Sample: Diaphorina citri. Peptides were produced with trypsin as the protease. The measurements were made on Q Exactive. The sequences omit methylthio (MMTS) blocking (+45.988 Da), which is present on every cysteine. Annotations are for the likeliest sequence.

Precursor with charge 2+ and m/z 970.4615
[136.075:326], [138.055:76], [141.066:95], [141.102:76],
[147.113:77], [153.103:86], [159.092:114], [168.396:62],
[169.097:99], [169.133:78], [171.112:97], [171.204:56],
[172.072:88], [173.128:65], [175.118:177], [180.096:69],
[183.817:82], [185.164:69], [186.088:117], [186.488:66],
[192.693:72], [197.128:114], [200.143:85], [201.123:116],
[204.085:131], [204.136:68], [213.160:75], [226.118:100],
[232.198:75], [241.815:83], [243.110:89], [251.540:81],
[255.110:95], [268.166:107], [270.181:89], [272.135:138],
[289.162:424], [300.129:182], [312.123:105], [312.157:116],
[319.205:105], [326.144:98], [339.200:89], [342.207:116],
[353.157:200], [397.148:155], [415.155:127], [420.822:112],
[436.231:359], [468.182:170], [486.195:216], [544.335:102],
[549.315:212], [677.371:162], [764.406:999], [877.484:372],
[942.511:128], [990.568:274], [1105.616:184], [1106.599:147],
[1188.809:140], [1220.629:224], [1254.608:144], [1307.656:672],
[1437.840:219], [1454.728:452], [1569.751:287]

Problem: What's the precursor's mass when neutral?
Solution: With 1.00728 as the proton mass, (m/z − 1.00728) × 2 = 1938.908 Da.

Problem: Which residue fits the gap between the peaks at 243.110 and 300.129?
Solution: The peaks are 57.019 apart, matching glycine (G) with residue mass 57.021.

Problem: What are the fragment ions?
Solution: y1+ +R (175.12); y3+ +GG (289.16); y4+ +F (436.23); y5+ +L (549.32); y6+ +Q (677.37); y7+ +S (764.41); y8+ +I (877.48); y9+ +L (990.57); y10+ +D (1105.62); y11+ +D (1220.63); y12+ +S (1307.66); y13+ +F (1454.73); y14+ +D (1569.75); b3+ +AGG (186.09); b4+ +G (243.11); b5+ +G (300.13); b7+ +AD (486.20); y3-NH3+ (272.14); b6-H2O+ (353.16); b7-H2O+ (468.18); int(GGG) (172.07); int(IS-CO) (173.13); int(IS) (201.12)

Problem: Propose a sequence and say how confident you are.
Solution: AGGGGADFSDDLISQLFGGR
How sure: 99%
Not ruled out: nothing close

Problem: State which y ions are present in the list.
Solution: y1, y3, y4, y5, y6, y7, y8, y9, y10, y11, y12, y13 and y14.

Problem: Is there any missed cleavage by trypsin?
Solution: No missed sites.